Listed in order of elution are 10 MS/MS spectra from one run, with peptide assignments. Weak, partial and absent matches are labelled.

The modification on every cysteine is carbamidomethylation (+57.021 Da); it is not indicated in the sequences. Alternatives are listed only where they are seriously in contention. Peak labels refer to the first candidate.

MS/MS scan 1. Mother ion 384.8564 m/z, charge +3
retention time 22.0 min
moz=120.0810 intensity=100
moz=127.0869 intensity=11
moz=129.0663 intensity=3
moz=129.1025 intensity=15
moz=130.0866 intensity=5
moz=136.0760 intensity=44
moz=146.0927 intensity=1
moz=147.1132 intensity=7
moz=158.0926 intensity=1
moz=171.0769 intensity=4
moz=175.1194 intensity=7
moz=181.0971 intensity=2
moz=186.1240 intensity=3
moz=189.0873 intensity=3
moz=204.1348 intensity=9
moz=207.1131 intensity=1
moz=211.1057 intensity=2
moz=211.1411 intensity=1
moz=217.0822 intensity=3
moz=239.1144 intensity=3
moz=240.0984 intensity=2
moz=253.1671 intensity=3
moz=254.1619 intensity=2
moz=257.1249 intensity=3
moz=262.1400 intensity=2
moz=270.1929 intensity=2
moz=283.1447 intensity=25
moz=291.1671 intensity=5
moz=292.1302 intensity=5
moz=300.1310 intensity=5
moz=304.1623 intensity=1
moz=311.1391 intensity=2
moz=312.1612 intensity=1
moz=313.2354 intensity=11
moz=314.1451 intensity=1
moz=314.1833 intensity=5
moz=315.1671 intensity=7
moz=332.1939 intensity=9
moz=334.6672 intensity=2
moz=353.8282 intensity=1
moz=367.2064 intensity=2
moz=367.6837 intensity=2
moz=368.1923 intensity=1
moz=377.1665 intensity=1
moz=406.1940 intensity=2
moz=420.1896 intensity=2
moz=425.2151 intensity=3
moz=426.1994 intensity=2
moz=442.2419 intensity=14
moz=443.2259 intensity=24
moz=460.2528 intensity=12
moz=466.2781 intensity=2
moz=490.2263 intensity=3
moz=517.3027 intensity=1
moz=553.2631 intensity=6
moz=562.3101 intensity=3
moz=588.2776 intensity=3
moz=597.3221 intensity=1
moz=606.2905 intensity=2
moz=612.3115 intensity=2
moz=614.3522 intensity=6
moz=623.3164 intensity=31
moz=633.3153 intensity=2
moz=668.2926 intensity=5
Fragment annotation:
| m/z | ion |
|---|---|
| 147.1132 | y1 |
| 262.1400 | y2 |
| 377.1665 | y3 |
| 189.0873 | y3++ |
| 334.6672 | y5++ |
| 129.1025 | y1-H2O |
| 130.0866 | y1-NH3 |
| 136.0760 | immonium Y |
Peptide candidates:
1) NQEIYKDDK, high
Likely also present: TDFDSGK (2+, m/z 385.17): y2 204.1348, b2 217.0822, y3 291.1671, y4 406.1940, y5 553.2631, y6 668.2926

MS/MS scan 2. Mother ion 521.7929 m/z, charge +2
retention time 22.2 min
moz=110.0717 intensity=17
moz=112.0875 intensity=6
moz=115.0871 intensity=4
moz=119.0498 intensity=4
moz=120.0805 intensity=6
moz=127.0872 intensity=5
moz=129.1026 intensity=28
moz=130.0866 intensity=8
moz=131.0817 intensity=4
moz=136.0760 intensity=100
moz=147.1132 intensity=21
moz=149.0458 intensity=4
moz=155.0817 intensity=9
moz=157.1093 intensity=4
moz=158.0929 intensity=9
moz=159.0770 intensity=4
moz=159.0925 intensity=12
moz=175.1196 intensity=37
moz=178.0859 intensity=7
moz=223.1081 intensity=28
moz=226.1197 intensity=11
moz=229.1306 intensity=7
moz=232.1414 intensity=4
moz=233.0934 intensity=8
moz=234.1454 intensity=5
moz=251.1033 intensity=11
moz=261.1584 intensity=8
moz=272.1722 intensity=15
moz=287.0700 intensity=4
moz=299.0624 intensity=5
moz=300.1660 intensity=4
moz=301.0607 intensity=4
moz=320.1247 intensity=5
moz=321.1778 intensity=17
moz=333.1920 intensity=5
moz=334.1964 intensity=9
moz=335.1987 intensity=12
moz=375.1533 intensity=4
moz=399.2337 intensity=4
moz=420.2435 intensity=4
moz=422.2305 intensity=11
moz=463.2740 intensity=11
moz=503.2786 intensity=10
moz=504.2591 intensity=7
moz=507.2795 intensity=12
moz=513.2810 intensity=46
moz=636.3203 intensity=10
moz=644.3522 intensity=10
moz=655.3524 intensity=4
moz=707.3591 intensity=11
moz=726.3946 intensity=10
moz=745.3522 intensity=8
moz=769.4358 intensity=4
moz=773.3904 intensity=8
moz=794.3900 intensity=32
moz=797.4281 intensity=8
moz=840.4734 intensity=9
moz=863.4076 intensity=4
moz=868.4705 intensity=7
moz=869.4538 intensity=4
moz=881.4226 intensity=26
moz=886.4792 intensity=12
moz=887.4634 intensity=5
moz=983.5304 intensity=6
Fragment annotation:
| m/z | ion |
|---|---|
| 175.1196 | y1 |
| 644.3522 | y8 |
| 773.3904 | y9 |
| 886.4792 | y10 |
| 399.2337 | b3 |
| 655.3524 | b7 |
| 726.3946 | b8 |
| 797.4281 | b9 |
| 868.4705 | b10 |
| 157.1093 | y1-H2O |
| 158.0929 | y1-NH3 |
| 229.1306 | y2-NH3 |
| 300.1660 | y3-NH3 |
| 869.4538 | y10-NH3 |
| 769.4358 | a9 |
| 840.4734 | a10 |
| 513.2810 | p-NH3++ |
| 112.0875 | immonium R-NH3 |
Peptide candidates:
1) RLEGAAGAAAR, very high

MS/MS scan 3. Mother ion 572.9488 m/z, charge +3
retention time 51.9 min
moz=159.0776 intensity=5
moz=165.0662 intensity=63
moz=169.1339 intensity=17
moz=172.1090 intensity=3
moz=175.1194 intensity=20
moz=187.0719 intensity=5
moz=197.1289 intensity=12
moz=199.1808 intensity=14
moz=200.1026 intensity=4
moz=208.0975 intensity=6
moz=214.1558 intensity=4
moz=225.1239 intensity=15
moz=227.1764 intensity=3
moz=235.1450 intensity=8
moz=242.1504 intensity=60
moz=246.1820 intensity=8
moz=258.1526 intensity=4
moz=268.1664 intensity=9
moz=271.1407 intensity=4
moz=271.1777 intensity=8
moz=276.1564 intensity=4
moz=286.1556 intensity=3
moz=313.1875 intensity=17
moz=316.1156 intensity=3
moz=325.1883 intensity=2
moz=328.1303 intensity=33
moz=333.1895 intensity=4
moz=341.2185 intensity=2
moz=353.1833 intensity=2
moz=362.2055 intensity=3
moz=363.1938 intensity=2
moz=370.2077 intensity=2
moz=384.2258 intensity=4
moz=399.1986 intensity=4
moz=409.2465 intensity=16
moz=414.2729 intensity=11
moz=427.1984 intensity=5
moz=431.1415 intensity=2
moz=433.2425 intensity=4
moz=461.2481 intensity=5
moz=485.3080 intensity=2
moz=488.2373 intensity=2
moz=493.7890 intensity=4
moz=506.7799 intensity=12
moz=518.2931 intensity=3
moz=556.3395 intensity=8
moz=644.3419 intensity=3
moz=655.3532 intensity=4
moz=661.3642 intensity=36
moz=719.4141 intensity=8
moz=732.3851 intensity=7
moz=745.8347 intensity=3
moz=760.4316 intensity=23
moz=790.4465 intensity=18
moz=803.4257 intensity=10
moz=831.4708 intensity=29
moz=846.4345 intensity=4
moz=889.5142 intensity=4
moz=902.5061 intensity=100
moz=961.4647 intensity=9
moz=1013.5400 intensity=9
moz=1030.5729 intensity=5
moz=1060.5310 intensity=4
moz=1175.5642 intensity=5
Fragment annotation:
| m/z | ion |
|---|---|
| 276.1564 | y2 |
| 488.2373 | y4 |
| 644.3419 | y5 |
| 846.4345 | y7 |
| 961.4647 | y8 |
| 1060.5310 | y9 |
| 1175.5642 | y10 |
| 745.8347 | y13++ |
| 227.1764 | b2 |
| 199.1808 | a2 |
Peptide candidates:
1) LLDAEDVDTTRPDEK, high

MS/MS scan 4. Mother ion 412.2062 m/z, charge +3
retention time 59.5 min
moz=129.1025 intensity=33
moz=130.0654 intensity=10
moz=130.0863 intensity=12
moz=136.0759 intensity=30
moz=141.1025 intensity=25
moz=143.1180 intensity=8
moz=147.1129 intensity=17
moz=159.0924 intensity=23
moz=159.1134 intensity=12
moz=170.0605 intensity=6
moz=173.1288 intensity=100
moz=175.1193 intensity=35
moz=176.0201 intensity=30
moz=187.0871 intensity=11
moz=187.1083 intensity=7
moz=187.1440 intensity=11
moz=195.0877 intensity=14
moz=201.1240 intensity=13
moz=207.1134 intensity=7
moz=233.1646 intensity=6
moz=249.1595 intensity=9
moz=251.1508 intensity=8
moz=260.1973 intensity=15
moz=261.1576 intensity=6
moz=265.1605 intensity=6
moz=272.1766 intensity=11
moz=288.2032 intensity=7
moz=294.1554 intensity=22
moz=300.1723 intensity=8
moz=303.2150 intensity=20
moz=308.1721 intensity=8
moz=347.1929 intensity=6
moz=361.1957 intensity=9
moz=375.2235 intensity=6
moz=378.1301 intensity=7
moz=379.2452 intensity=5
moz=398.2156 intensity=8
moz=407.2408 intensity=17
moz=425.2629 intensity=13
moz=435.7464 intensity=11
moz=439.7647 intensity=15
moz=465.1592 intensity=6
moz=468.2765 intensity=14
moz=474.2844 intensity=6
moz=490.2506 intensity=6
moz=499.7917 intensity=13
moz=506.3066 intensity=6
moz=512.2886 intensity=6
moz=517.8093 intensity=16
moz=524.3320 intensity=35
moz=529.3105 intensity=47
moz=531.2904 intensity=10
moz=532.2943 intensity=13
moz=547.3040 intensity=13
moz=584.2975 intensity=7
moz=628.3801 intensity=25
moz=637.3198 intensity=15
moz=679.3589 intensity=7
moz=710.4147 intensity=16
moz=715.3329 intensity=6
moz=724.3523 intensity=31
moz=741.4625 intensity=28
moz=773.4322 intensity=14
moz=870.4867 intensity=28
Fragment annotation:
| m/z | ion |
|---|---|
| 147.1129 | y1 |
| 261.1576 | y2 |
| 398.2156 | y3 |
| 584.2975 | y4 |
| 715.3329 | y5 |
| 129.1025 | y1-H2O |
| 130.0863 | y1-NH3 |
| 187.1440 | a2 |
| 159.0924 | immonium W |
Peptide candidates:
1) LTGTFMWHNK, high

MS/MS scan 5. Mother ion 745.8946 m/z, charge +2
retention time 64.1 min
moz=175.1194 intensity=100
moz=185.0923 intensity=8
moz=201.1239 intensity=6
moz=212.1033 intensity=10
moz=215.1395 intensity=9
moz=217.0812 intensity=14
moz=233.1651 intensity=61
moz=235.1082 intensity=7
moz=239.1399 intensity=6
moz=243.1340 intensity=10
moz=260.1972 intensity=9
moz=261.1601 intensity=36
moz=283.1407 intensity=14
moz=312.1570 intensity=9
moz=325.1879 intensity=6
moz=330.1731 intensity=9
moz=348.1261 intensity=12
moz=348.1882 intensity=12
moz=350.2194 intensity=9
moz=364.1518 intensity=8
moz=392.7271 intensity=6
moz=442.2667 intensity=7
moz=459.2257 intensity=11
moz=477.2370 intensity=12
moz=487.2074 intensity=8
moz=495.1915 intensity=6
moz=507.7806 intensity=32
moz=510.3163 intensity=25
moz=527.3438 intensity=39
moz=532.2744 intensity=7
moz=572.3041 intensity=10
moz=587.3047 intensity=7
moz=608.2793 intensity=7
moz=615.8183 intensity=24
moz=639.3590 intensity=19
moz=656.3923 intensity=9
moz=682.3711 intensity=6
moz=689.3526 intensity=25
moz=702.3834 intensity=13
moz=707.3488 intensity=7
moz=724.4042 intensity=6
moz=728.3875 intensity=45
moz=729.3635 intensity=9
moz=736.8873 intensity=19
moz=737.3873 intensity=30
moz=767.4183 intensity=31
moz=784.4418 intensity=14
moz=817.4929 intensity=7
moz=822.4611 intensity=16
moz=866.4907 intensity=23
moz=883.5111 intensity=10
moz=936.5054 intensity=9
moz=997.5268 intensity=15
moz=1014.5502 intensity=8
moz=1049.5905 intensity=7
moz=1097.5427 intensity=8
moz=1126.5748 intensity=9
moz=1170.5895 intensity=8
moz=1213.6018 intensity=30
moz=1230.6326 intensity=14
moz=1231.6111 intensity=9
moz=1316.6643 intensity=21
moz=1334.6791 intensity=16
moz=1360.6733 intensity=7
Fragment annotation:
| m/z | ion |
|---|---|
| 175.1194 | y1 |
| 527.3438 | y4 |
| 656.3923 | y5 |
| 784.4418 | y6 |
| 392.7271 | y6++ |
| 883.5111 | y7 |
| 442.2667 | y7++ |
| 1014.5502 | y8 |
| 507.7806 | y8++ |
| 572.3041 | y9++ |
| 1230.6326 | y10 |
| 615.8183 | y10++ |
| 689.3526 | y11++ |
| 261.1601 | b2 |
| 348.1882 | b3 |
| 477.2370 | b4 |
| 608.2793 | b5 |
| 707.3488 | b6 |
| 1316.6643 | b11 |
| 510.3163 | y4-NH3 |
| 639.3590 | y5-NH3 |
| 767.4183 | y6-NH3 |
| 866.4907 | y7-NH3 |
| 997.5268 | y8-NH3 |
| 1126.5748 | y9-NH3 |
| 1213.6018 | y10-NH3 |
| 1360.6733 | y11-NH3 |
| 459.2257 | b4-H2O |
| 233.1651 | a2 |
| 736.8873 | p-H2O++ |
| 737.3873 | p-NH3++ |
| 217.0812 | internal-SE |
| 235.1082 | internal-FS |
| 348.1261 | internal-SEM |
| 364.1518 | internal-FSE |
| 495.1915 | internal-FSEM |
Peptide candidates:
1) LFSEMVQEPVRR, very high

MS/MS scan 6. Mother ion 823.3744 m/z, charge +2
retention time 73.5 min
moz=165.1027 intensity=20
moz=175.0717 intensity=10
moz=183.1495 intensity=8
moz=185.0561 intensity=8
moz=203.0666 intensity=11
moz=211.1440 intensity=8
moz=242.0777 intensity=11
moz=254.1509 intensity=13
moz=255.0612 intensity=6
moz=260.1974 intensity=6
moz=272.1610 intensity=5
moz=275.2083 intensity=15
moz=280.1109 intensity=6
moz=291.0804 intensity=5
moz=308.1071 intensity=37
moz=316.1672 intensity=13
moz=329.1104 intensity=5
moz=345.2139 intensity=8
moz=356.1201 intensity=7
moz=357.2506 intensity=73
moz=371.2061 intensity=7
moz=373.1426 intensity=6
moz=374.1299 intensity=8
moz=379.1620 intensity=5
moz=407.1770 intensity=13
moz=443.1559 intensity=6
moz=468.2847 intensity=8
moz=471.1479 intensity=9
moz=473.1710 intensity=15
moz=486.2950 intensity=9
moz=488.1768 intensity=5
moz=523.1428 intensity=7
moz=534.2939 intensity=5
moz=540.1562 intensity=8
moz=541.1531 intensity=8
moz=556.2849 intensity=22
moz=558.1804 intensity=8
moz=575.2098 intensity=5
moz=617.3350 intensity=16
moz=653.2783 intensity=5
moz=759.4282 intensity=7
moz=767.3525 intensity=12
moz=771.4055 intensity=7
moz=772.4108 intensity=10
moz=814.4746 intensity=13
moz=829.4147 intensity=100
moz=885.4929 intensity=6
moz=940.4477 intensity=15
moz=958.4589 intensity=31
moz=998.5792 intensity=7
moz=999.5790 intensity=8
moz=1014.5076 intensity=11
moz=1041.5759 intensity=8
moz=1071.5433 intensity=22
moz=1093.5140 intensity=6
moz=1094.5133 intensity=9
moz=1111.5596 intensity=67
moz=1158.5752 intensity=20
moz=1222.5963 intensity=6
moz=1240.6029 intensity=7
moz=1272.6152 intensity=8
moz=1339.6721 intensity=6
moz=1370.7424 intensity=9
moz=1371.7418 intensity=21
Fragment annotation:
| m/z | ion |
|---|---|
| 260.1974 | y2 |
| 357.2506 | y3 |
| 486.2950 | y4 |
| 617.3350 | y5 |
| 829.4147 | y7 |
| 958.4589 | y8 |
| 1071.5433 | y9 |
| 1158.5752 | y10 |
| 1272.6152 | y11 |
| 203.0666 | b2 |
| 374.1299 | b4 |
| 488.1768 | b5 |
| 575.2098 | b6 |
| 468.2847 | y4-H2O |
| 940.4477 | y8-H2O |
| 185.0561 | b2-H2O |
| 242.0777 | b3-H2O |
| 356.1201 | b4-H2O |
| 471.1479 | b5-NH3 |
| 558.1804 | b6-NH3 |
| 175.0717 | a2 |
| 183.1495 | internal-PL-CO |
| 211.1440 | internal-PL |
| 473.1710 | internal-EPDM |
Peptide candidates:
1) DSGNNSLEPDMEPLK, very high
Likely also present: FCVEPPCGQLNPTK (2+, m/z 823.89): b2 308.1071, y3 345.2139, b3 407.1770, y9 1014.5076, y10 1111.5596, y11 1240.6029, y12 1339.6721

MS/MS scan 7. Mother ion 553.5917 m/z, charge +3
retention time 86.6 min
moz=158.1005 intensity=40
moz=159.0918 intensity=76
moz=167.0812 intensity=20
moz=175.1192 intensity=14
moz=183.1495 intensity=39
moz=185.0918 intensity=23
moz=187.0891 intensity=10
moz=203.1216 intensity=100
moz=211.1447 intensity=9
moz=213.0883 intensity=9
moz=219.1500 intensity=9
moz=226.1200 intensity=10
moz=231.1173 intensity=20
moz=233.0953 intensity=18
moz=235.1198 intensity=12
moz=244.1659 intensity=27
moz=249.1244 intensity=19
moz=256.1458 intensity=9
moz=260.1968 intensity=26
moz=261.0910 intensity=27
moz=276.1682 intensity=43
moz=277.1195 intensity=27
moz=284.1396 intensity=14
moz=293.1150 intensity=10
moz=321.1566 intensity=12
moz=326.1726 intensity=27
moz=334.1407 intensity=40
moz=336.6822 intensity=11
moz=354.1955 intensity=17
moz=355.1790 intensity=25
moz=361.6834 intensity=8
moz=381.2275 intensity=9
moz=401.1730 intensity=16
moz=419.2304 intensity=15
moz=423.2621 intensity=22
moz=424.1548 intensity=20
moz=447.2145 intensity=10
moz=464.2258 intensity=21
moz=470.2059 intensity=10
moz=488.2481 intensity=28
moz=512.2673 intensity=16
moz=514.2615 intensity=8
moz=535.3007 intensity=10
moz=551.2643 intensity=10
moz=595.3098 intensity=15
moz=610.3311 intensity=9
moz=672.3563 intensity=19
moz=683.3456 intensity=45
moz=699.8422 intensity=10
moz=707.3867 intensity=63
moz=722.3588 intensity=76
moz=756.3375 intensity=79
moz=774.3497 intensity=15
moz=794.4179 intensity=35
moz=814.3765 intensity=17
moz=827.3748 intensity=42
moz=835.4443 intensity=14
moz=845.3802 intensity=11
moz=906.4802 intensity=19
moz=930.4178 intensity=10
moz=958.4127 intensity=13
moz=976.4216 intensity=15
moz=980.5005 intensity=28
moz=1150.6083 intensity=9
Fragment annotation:
| m/z | ion |
|---|---|
| 260.1968 | y2 |
| 423.2621 | y3 |
| 683.3456 | y5 |
| 814.3765 | y6 |
| 699.8422 | y11++ |
| 261.0910 | b2 |
| 774.3497 | b6 |
| 845.3802 | b7 |
| 976.4216 | b8 |
| 512.2673 | b4-H2O |
| 321.1566 | b5-H2O++ |
| 756.3375 | b6-H2O |
| 827.3748 | b7-H2O |
| 958.4127 | b8-H2O |
| 233.0953 | a2 |
| 424.1548 | internal-MEY |
| 514.2615 | internal-LRED |
Peptide candidates:
1) EMLREDAMMEYLK, very high
Likely also present: AAPLDPWALPHPDTR (3+, m/z 552.96): y1 175.1192, y2 276.1682, y4 488.2481, y6 722.3588, y7 835.4443, y8 906.4802

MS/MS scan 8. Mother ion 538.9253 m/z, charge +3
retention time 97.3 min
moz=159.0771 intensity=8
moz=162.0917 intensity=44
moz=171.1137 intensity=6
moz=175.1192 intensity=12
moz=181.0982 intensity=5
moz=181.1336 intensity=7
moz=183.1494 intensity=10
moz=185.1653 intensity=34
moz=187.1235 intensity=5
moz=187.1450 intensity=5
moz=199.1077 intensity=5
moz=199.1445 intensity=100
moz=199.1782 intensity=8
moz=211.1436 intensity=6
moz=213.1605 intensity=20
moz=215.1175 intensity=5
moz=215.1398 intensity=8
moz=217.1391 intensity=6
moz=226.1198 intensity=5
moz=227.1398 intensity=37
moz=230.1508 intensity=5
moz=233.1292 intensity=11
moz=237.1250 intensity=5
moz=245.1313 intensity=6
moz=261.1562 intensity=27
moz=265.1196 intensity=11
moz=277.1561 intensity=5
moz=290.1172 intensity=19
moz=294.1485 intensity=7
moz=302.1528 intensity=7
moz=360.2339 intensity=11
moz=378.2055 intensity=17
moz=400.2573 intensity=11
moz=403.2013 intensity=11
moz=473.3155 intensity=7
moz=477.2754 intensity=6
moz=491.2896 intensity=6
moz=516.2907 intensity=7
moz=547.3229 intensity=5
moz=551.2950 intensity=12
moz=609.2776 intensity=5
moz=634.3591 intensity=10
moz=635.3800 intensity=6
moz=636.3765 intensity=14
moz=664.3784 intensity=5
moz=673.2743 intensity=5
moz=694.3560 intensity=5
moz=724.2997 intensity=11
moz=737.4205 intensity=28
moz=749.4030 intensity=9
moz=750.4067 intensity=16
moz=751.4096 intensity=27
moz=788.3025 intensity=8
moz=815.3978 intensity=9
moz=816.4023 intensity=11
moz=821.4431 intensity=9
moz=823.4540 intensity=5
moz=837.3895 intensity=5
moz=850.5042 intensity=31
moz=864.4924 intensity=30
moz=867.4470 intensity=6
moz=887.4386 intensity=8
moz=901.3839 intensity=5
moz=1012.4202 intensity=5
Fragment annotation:
| m/z | ion |
|---|---|
| 294.1485 | y2 |
| 673.2743 | y5 |
| 788.3025 | y6 |
| 901.3839 | y7 |
| 159.0771 | b2 |
| 290.1172 | b3 |
| 403.2013 | b4 |
| 516.2907 | b5 |
| 230.1508 | y2-CH4SO |
| 609.2776 | y5-CH4SO |
| 724.2997 | y6-CH4SO |
| 837.3895 | y7-CH4SO |
Peptide candidates:
1) TGMLLPTLDM[+15.9949]TMM[+15.9949]K, low
2) TGMLLPTLDMTM[+15.9949]M[+15.9949]K, low
3) TGMLLPTLDM[+15.9949]TM[+15.9949]MK, very low
Likely also present: IVLSIATFGR (2+, m/z 538.83): y1 175.1192, b2 213.1605, y5 551.2950, y6 664.3784, y7 751.4096, y8 864.4924

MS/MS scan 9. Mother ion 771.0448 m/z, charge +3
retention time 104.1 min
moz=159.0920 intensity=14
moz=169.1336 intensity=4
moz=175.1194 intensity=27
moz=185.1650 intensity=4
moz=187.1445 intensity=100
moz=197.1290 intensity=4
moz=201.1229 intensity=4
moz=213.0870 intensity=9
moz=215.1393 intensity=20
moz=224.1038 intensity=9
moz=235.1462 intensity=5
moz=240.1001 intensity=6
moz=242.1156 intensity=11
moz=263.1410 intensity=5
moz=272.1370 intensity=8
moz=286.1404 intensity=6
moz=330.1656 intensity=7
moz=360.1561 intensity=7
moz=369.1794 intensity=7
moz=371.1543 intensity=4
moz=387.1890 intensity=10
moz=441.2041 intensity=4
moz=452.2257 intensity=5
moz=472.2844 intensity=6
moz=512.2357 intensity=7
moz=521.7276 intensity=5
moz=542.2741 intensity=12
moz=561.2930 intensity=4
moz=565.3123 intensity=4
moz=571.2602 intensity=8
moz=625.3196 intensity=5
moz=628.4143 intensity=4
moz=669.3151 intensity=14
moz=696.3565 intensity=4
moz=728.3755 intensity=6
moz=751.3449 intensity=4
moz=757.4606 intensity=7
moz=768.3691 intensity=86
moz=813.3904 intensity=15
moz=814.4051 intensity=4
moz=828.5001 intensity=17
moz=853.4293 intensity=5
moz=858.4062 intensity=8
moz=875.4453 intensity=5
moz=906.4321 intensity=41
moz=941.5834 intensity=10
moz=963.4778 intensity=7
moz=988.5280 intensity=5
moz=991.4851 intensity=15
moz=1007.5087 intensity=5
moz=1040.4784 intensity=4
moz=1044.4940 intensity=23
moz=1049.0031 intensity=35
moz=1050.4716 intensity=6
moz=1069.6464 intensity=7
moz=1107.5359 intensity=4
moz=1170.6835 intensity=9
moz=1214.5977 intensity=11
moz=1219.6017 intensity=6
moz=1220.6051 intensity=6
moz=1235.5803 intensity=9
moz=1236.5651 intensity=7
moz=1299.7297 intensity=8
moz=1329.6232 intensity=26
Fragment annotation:
| m/z | ion |
|---|---|
| 175.1194 | y1 |
| 542.2741 | y4 |
| 768.3691 | y6 |
| 1235.5803 | y11 |
| 813.3904 | y14++ |
| 906.4321 | y15++ |
| 991.4851 | y17++ |
| 1049.0031 | y18++ |
| 215.1393 | b2 |
| 330.1656 | b3 |
| 387.1890 | b4 |
| 751.3449 | y6-NH3 |
| 1040.4784 | y18-NH3++ |
| 197.1290 | b2-H2O |
| 369.1794 | b4-H2O |
| 187.1445 | a2 |
| 213.0870 | internal-DP |
| 286.1404 | internal-LDG |
| 371.1543 | internal-SPAD |
| 159.0920 | immonium W |
Peptide candidates:
1) TLDGIWSFRPSPADPEFGYR, high

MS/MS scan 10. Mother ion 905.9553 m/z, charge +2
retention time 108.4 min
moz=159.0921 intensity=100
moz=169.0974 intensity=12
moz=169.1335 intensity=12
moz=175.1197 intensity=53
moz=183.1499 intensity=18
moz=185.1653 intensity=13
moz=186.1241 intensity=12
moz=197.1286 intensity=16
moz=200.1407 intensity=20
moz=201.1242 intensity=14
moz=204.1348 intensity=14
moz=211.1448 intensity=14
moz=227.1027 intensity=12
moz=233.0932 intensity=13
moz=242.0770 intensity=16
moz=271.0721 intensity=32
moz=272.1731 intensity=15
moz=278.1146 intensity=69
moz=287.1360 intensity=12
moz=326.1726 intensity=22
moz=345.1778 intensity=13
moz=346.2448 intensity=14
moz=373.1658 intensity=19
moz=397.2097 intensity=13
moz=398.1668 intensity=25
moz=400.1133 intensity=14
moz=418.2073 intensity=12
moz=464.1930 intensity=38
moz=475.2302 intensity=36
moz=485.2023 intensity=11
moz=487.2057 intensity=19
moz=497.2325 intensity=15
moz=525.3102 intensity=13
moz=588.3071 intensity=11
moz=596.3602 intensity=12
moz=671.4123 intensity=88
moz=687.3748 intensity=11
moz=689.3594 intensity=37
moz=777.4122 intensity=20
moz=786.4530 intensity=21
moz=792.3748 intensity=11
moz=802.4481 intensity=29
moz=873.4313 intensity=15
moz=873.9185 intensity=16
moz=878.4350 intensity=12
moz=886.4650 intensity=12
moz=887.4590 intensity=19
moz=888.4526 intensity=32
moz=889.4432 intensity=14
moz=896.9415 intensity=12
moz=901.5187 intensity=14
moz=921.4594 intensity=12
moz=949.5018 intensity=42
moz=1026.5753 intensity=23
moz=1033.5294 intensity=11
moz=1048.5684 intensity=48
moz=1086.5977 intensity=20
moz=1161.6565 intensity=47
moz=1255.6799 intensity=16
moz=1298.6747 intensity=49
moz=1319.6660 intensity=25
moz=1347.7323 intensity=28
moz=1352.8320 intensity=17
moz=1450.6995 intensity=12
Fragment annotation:
| m/z | ion |
|---|---|
| 346.2448 | y3 |
| 671.4123 | y6 |
| 949.5018 | y8 |
| 1048.5684 | y9 |
| 1161.6565 | y10 |
| 1347.7323 | y11 |
| 278.1146 | b2 |
| 464.1930 | b3 |
| 326.1726 | internal-DPL |
| 397.2097 | internal-PLDA |
| 159.0921 | immonium W |
Peptide candidates:
1) YNWWLVYDPLDAKK, high

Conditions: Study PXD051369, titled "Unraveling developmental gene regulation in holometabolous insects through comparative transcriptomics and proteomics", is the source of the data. Species of origin: Bombyx mori. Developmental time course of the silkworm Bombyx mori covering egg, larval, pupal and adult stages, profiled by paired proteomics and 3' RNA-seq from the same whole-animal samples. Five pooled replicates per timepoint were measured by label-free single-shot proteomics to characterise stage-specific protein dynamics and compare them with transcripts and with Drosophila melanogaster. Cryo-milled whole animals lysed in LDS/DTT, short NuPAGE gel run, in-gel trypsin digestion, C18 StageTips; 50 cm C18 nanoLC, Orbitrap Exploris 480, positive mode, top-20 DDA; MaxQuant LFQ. Experimental condition: material: whole animal; time: pupa, day 3 post-pupation; stage: pupa. Digestion enzyme: trypsin. Setup: Orbitrap Exploris 480, HCD.